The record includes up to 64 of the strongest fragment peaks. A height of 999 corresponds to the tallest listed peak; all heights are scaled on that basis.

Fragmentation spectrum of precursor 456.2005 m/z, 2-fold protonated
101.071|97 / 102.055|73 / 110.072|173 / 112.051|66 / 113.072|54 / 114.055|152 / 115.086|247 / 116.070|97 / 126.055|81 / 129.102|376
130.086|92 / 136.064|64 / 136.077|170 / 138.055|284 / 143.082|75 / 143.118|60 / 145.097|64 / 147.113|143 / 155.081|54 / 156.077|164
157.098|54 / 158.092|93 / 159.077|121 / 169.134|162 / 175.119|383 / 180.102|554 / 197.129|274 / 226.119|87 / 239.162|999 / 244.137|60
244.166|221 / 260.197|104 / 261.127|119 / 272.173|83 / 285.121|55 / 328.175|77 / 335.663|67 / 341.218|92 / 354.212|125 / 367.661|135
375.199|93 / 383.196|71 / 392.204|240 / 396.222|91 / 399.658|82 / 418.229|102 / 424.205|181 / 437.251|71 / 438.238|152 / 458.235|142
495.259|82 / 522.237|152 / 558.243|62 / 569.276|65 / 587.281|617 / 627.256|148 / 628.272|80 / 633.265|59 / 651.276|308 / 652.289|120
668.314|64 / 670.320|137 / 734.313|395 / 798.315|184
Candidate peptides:
#1 LM[Oxidation]EM[Oxidation]AER	90%
Monoisotopic mass: 910.3888 Da | Precursor mass error: -2.6 ppm | Share of listed intensity explained: 32% | Bond coverage: 5 of 6 | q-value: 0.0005 | Neutral mass: 910.386 Da
Annotation: y5-CH4SO at 587.281, y6-CH4SO at 734.313, y1 at 175.119, y5 at 651.276, b2-CH4SO at 197.129, y6 at 798.315, parent-CH4SO++ at 424.205, y4 at 522.237, y4-CH4SO at 458.235, y6-CH4SO++ at 367.661, b2 at 261.127, y1-NH3 at 158.092, y3 at 375.199, y6++ at 399.658, E immonium at 102.055, y5-H2O at 633.265

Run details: The peptides come from proteins digested with trypsin. MS2 spectra: HCD, acquired on Orbitrap Exploris 240.